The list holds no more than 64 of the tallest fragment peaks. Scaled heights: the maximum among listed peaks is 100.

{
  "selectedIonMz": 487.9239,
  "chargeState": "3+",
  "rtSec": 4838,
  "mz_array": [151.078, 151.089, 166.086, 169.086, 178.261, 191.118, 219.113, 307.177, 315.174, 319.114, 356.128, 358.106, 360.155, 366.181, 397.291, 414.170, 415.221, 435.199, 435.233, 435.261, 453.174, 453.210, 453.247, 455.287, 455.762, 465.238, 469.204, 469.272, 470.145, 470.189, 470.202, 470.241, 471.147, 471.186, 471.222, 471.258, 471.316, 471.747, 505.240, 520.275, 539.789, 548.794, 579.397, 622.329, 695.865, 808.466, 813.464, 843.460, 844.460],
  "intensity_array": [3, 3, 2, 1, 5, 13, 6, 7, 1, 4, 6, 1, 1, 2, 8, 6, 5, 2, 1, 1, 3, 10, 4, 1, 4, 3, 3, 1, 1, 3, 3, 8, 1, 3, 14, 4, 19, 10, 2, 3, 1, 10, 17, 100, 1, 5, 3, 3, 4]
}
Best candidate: AFFEGPPFKFKF
Posterior probability: 99%
Mods: none | Elemental formula: C77H100N14O15 | Calculated mass: 1460.7493 Da | Precursor error: +0.4 ppm | Share of listed intensity explained: 45% | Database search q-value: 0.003 | Protein: WD repeat-containing protein 1 (WDR1, O75083) | Neutral mass: 1460.750 Da | Residues whose order the peaks leave open: E4-G5, P7-K11
Peaks accounted for:
166.086: y1
191.118: a2
219.113: b2
366.181: b3
415.221: y10³⁺
455.762: y7²⁺
539.789: y9-H2O²⁺
548.794: y9²⁺
622.329: y10²⁺
695.865: y11²⁺
813.464: y6

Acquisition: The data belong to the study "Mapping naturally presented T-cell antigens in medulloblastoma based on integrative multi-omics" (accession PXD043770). Biological source: Homo sapiens. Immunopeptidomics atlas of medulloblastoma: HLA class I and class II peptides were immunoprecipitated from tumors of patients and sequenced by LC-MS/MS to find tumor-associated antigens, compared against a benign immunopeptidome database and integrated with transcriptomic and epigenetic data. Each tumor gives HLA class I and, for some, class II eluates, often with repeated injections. Conditions of this sample: material: brain tumor tissue; clinical group: medulloblastoma; extract: HLA class I immunoprecipitation (W6/32). Which protease was used? None; the peptides were measured undigested. The fragmentation method was CID, and the measurements were made on Orbitrap Fusion Lumos.